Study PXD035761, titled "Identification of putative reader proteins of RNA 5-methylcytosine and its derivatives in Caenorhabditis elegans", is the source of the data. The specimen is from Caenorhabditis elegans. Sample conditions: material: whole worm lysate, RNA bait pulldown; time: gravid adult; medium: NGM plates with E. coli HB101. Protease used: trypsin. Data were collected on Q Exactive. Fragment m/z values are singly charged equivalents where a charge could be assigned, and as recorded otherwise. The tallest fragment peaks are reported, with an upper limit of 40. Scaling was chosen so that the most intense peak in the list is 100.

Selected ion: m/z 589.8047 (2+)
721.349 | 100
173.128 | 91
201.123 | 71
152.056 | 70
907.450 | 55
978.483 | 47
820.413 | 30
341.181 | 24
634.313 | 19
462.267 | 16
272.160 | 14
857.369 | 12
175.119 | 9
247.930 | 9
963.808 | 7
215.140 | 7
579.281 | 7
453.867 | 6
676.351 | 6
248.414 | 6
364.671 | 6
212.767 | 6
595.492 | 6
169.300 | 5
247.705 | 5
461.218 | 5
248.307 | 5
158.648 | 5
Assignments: 175.119 [y1], 462.267 [y4], 634.313 [y6], 721.349 [y7], 820.413 [y8], 907.450 [y9], 978.483 [y10], 201.123 [b2], 272.160 [b3], 341.181 [b4-H2O], 173.128 [a2]
Likeliest peptide: SLASVSGDSLSR (confidence 0.99)
Modifications: none
Calculated monoisotopic mass: 1177.5939 Da
Mass error: +0.8 ppm
Intensity explained: 73%
Backbone bonds with an ion: 7 of 11
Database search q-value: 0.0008
Protein match: TOG domain-containing protein (gcn-1, B3CJ34)
Position in protein: 2067-2078
Organism: Caenorhabditis elegans
Order not fixed by the main ion series: S1-L2, G7-D8, S9-S11